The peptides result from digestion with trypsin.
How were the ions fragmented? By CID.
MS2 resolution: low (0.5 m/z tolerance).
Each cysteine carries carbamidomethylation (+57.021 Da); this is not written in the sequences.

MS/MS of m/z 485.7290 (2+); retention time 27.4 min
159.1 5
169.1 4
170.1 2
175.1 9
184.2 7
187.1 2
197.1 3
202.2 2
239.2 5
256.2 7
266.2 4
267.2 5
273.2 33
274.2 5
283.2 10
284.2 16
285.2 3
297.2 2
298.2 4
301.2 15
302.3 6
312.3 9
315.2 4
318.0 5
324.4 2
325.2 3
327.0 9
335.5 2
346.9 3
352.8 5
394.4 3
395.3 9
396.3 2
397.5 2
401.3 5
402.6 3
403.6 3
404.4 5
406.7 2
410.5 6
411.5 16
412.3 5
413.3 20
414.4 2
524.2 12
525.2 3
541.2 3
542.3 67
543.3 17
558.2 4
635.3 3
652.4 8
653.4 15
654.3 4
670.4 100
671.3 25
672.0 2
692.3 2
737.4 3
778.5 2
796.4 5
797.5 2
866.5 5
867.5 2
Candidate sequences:
1. NWQETHR, probability 99%
Modifications: none | Theoretical neutral mass: 969.4417 Da | Precursor mass error: +1.8 ppm | Share of listed intensity explained: 71% | Cleavages seen: 5 of 6 | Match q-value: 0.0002 | From protein: Uncharacterized protein (B9G79_04970, A0A1Z3N688) | Protein's organism: Bdellovibrio bacteriovorus | Measured neutral mass: 969.443 Da | Order not fixed by the main ion series: N1-W2
Labelled peaks:
159.1 5 imm W
169.1 4 ?
170.1 2 ?
175.1 9 y1
184.2 7 ?
187.1 2 ?
197.1 3 ?
202.2 2 ?
239.2 5 ?
256.2 7 ?
266.2 4 ?
267.2 5 ?
273.2 33 a2
274.2 5 ?
283.2 10 b2-H2O
284.2 16 b2-NH3
285.2 3 ?
297.2 2 ?
298.2 4 ?
301.2 15 b2
302.3 6 ?
312.3 9 y2
315.2 4 ?
318.0 5 ?
324.4 2 ?
325.2 3 ?
327.0 9 ?
335.5 2 ?
346.9 3 ?
352.8 5 ?
394.4 3 ?
395.3 9 y3-H2O
396.3 2 ?
397.5 2 ?
401.3 5 a3
402.6 3 ?
403.6 3 ?
404.4 5 ?
406.7 2 ?
410.5 6 ?
411.5 16 ?
412.3 5 ?
413.3 20 y3
414.4 2 y3 M+1
524.2 12 y4-H2O
525.2 3 ?
541.2 3 b4-NH3
542.3 67 y4
543.3 17 y4 M+1
558.2 4 b4
635.3 3 ?
652.4 8 y5-H2O
653.4 15 y5-NH3
654.3 4 y5-NH3 M+1
670.4 100 y5
671.3 25 y5 M+1
672.0 2 ?
692.3 2 ?
737.4 3 ?
778.5 2 ?
796.4 5 b6
797.5 2 b6 M+1
866.5 5 ?
867.5 2 ?